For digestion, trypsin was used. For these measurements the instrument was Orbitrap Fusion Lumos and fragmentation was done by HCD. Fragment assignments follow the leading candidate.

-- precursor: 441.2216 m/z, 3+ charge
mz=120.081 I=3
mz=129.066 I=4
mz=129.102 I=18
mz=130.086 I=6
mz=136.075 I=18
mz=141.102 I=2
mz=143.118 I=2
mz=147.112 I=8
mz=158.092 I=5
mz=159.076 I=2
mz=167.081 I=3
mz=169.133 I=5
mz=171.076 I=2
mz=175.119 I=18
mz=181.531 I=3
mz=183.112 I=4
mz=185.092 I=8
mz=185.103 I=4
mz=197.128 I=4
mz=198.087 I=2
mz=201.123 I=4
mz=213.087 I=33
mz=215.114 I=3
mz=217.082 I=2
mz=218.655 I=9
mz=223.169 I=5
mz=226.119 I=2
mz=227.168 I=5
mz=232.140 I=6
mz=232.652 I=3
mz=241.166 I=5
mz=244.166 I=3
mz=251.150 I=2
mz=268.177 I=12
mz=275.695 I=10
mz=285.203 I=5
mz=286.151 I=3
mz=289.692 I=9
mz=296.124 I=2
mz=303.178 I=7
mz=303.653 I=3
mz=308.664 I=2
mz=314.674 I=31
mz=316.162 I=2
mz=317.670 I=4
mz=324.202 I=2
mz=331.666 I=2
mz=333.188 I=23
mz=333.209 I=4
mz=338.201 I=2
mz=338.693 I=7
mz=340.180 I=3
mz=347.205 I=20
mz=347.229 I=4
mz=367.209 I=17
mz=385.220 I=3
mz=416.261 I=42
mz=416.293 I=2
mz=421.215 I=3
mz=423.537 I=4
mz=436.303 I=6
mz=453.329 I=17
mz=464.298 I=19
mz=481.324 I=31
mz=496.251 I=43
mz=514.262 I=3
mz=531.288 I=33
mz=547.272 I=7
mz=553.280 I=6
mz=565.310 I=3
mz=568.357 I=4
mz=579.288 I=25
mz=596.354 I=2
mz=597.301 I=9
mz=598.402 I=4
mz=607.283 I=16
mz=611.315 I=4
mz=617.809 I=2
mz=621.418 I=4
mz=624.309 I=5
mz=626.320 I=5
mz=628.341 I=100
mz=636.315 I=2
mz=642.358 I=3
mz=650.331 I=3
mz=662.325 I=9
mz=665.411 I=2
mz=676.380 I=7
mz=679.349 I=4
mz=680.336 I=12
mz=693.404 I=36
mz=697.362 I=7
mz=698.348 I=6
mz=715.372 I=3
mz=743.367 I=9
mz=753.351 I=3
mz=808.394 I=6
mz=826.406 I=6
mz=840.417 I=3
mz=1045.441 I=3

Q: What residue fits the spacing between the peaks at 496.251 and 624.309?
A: Delta = 128.058; match: glutamine (Q) (residue mass 128.059).

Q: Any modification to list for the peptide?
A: None to report.

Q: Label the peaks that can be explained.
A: 175.119 -> y1, 232.140 -> y2, 333.188 -> y3, 496.251 -> y4, 624.309 -> y5, 547.272 -> y9++, 385.220 -> b3, 597.301 -> b5, 698.348 -> b6, 826.406 -> b7, 158.092 -> y1-NH3, 215.114 -> y2-NH3, 316.162 -> y3-NH3, 607.283 -> y5-NH3, 303.653 -> y5-H2O++, 367.209 -> b3-H2O, 579.288 -> b5-H2O, 680.336 -> b6-H2O, 808.394 -> b7-H2O, 201.123 -> a2, 136.075 -> imm(Y)

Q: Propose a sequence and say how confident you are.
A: EVRPDTQYTGR
Chance of being right: 0.99
Probable second peptide in the scan: KRPVPDPDLQR, 3+, precursor 440.92. Ions: 285.203 -> b2, 303.178 -> y2, 416.261 -> y3, 481.324 -> b4, 531.288 -> y4, 628.341 -> y5, 693.404 -> b6, 743.367 -> y6, 840.417 -> y7